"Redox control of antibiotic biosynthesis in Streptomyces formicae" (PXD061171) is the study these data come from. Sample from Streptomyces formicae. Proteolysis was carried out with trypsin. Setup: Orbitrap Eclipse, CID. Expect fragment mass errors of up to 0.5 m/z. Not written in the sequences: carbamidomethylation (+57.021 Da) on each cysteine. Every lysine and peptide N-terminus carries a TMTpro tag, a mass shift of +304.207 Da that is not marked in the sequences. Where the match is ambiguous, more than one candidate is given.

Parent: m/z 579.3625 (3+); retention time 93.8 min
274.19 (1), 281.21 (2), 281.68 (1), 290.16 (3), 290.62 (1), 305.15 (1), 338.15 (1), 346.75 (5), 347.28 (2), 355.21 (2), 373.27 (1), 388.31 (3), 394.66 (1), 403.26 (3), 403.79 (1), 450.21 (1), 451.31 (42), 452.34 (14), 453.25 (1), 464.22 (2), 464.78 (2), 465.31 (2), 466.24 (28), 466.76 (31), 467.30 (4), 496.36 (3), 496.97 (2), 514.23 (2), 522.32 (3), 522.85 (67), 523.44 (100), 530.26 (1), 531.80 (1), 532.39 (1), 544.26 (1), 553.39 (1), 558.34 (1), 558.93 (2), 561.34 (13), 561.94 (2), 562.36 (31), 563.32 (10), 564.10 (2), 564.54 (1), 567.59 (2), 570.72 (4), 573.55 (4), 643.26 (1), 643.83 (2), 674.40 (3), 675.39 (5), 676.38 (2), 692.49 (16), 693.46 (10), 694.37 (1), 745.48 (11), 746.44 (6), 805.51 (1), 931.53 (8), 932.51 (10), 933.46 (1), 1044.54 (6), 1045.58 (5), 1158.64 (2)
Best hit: VNGVAWLLQK
Confidence: 0.99
PTMs: only the fixed ones
Molecular formula: C69[13C]14H136N16[15N]4O19
Calculated mass: 1735.0642 Da
Bonds covered: 5 of 9
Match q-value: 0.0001
Source protein: Uncharacterized protein (KY5_5739c, A0A291QGV9)
Protein positions: 73-82
Precursor neutral mass: 1735.066 Da
Explained peaks:
y2++: 290.16
y3++: 346.75
y4++: 403.26
y1: 451.31
y1 isotope: 452.34
b6++: 466.76
y5++: 496.36
b7++: 522.85
y2-H2O: 561.34
y2-NH3: 562.36
y2-NH3 isotope: 563.32
parent-H2O+++: 573.55
y3-NH3: 675.39
y3-NH3 isotope: 676.38
y3: 692.49
b5: 745.48
b5 isotope: 746.44
b6: 931.53
b7: 1044.54